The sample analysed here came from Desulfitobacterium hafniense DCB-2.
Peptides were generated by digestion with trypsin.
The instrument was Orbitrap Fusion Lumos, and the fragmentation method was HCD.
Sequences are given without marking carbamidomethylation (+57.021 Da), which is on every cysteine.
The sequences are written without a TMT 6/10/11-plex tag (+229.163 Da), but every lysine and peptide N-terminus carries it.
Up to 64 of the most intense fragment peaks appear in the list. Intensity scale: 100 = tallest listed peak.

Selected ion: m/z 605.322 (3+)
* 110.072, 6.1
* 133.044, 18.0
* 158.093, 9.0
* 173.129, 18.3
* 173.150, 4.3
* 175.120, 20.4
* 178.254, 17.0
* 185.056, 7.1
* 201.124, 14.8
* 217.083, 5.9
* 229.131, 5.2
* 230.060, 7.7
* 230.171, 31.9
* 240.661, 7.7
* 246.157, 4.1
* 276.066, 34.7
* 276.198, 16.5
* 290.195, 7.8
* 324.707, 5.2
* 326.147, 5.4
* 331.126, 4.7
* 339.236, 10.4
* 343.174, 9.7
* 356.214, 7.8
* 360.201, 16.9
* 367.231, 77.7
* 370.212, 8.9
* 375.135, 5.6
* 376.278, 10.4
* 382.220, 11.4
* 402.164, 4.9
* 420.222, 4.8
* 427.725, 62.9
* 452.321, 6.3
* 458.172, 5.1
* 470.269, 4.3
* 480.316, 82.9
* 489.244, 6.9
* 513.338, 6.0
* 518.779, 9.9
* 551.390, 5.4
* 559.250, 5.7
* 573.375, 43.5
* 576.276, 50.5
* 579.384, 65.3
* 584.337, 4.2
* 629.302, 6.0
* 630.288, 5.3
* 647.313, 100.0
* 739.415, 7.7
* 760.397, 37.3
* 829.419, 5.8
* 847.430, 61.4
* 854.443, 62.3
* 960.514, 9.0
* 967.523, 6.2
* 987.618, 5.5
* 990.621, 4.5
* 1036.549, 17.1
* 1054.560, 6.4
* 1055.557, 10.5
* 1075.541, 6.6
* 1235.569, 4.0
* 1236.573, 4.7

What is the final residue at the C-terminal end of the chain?
R, arginine.

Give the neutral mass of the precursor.
In daltons, 1812.944, from (m/z − 1.00728) × 3.

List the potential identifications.
HLVCDLSIASENAR
Conf.: very high

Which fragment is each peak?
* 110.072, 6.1 Imm-H
* 133.044, 18.0 Imm-C(cam)
* 158.093, 9.0 y1-NH3
* 173.129, 18.3 LS-CO internal
* 173.150, 4.3 unassigned
* 175.120, 20.4 y1
* 178.254, 17.0 unassigned
* 185.056, 7.1 unassigned
* 201.124, 14.8 LS internal
* 217.083, 5.9 SE internal
* 229.131, 5.2 y2-NH3
* 230.060, 7.7 unassigned
* 230.171, 31.9 cleaved tag
* 240.661, 7.7 b2++
* 246.157, 4.1 y2
* 276.066, 34.7 CD internal
* 276.198, 16.5 unassigned
* 290.195, 7.8 b3++
* 324.707, 5.2 unassigned
* 326.147, 5.4 unassigned
* 331.126, 4.7 SEN internal
* 339.236, 10.4 a1
* 343.174, 9.7 y3-NH3
* 356.214, 7.8 unassigned
* 360.201, 16.9 y3
* 367.231, 77.7 b1
* 370.212, 8.9 b4++
* 375.135, 5.6 VCD internal
* 376.278, 10.4 unassigned
* 382.220, 11.4 unassigned
* 402.164, 4.9 ASEN internal
* 420.222, 4.8 unassigned
* 427.725, 62.9 b5++
* 452.321, 6.3 a2
* 458.172, 5.1 unassigned
* 470.269, 4.3 unassigned
* 480.316, 82.9 b2
* 489.244, 6.9 y4
* 513.338, 6.0 unassigned
* 518.779, 9.9 b7-H2O++
* 551.390, 5.4 a3
* 559.250, 5.7 y5-NH3
* 573.375, 43.5 unassigned
* 576.276, 50.5 y5
* 579.384, 65.3 b3
* 584.337, 4.2 unassigned
* 629.302, 6.0 y6-H2O
* 630.288, 5.3 y6-NH3
* 647.313, 100.0 y6
* 739.415, 7.7 b4
* 760.397, 37.3 y7
* 829.419, 5.8 y8-H2O
* 847.430, 61.4 y8
* 854.443, 62.3 b5
* 960.514, 9.0 y9
* 967.523, 6.2 b6
* 987.618, 5.5 unassigned
* 990.621, 4.5 unassigned
* 1036.549, 17.1 b7-H2O
* 1054.560, 6.4 b7
* 1055.557, 10.5 unassigned
* 1075.541, 6.6 y10
* 1235.569, 4.0 y11
* 1236.573, 4.7 y11 iso1